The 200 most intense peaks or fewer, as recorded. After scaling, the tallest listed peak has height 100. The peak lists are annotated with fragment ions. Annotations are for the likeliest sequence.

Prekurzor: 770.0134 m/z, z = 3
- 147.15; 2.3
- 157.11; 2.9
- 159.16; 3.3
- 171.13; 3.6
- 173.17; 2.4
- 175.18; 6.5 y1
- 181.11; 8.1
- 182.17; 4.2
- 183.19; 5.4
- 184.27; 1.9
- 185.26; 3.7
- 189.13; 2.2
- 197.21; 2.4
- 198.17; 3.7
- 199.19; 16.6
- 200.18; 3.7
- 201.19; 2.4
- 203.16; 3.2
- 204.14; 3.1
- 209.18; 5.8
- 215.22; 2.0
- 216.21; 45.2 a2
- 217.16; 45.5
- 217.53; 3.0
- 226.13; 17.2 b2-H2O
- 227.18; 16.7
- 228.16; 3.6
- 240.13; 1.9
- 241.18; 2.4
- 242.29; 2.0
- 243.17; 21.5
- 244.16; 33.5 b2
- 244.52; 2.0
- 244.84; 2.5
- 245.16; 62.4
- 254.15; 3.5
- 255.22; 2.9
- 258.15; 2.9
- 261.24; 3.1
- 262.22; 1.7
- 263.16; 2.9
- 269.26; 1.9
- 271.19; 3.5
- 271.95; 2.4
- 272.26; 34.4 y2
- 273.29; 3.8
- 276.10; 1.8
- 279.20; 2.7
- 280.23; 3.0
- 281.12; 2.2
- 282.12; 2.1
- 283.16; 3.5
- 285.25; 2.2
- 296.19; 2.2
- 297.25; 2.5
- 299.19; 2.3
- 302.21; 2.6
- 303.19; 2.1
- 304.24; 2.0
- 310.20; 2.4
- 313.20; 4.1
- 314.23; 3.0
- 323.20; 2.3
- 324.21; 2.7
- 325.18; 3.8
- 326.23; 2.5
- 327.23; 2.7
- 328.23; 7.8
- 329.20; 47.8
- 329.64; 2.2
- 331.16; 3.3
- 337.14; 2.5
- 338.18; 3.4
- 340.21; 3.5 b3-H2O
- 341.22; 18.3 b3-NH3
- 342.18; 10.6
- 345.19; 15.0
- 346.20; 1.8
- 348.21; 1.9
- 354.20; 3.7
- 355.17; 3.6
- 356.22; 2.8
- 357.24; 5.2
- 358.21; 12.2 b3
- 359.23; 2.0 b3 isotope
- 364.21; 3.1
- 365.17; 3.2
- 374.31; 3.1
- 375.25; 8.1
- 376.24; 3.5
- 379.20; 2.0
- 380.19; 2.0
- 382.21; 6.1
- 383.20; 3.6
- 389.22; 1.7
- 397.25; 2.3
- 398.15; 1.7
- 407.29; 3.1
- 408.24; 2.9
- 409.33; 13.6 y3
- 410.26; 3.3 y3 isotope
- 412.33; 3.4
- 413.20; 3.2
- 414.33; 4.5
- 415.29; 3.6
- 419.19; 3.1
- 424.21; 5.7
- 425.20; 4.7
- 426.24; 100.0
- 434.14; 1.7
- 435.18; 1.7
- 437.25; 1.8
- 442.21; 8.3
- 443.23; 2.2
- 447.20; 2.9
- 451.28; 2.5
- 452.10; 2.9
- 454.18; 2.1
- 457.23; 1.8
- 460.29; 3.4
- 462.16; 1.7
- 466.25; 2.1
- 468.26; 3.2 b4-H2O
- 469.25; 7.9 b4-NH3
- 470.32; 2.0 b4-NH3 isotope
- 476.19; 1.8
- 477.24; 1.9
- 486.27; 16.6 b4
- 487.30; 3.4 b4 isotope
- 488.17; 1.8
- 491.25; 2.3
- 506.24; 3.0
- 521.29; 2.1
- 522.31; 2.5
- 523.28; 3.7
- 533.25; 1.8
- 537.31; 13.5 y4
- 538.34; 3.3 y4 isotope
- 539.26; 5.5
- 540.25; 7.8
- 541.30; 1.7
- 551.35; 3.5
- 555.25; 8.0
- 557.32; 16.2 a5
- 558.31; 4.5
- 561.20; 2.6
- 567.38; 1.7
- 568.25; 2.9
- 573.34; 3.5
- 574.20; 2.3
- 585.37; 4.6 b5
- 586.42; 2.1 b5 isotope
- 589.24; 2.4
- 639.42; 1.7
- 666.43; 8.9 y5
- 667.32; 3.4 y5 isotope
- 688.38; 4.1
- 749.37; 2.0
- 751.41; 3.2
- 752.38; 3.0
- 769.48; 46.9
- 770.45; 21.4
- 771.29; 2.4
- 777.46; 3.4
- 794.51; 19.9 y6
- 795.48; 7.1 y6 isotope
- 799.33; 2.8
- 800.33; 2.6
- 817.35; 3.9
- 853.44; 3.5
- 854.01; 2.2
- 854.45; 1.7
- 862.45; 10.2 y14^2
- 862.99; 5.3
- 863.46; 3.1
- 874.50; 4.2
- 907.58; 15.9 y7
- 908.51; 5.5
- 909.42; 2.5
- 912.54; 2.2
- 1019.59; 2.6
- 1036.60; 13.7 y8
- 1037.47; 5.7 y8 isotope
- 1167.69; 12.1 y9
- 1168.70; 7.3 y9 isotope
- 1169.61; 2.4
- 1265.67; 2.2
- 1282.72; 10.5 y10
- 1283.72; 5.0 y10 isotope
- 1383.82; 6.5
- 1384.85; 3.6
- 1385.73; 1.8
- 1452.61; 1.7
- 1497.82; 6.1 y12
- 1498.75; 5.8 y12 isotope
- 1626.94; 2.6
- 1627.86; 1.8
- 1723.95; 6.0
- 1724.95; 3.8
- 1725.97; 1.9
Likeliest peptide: NENQVPENTDMEIQEQHPR
Est. probability: 0.99
Mods: none | Mass error: -0.1 ppm | Cleavages seen: 15 of 18 | Residues the ladder does not order: N1-E2, P6-E7, N8-T9

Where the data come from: The sample was taken from Apis mellifera. Recorded for this sample: material: hemocytes; extract: cell-surface tryptic shaving peptides. Digestion protease: trypsin. The peptide ions were fragmented by HCD; the mass spectrometer was Orbitrap Exploris 240. Fragment tolerance: 0.5 m/z.